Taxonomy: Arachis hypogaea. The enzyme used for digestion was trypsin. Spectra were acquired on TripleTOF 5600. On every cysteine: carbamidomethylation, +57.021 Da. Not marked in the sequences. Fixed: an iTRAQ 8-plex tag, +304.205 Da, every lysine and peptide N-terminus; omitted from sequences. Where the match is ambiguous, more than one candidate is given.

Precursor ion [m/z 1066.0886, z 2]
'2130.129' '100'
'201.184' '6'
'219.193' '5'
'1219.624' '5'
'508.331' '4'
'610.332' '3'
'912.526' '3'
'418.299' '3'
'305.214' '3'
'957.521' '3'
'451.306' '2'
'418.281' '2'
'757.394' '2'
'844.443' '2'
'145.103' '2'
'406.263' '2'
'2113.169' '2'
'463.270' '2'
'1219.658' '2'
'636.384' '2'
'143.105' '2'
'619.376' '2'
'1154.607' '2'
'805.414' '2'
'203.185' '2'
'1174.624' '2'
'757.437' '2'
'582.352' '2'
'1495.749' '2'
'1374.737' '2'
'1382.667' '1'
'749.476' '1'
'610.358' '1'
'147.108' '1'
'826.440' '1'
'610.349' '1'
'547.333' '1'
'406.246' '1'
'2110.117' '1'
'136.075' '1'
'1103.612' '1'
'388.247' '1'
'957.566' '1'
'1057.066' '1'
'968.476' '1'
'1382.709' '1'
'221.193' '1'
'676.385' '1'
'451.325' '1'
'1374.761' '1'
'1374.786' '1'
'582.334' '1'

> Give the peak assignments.
451.33 = y1 +K, 508.33 = y2 +G, 636.38 = y3 +Q, 749.48 = y4 +I, 912.53 = y5 +Y, 1174.62 = y7 +FD, 1374.76 = y9 +SL, 406.26 = b1 +T, 463.27 = b2 +G, 610.35 = b3 +F, 844.44 = b5 +FS, 957.52 = b6 +L, 1219.62 = b8 +FD, 1382.71 = b9 +Y, 1495.75 = b10 +I, 619.38 = y3-NH3, 826.44 = b5-H2O, 582.35 = a3, 1057.07 = prec-H2O^2+, 136.08 = imm(Y)

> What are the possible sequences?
{"TGFFSLFDYIQGK": "99%"}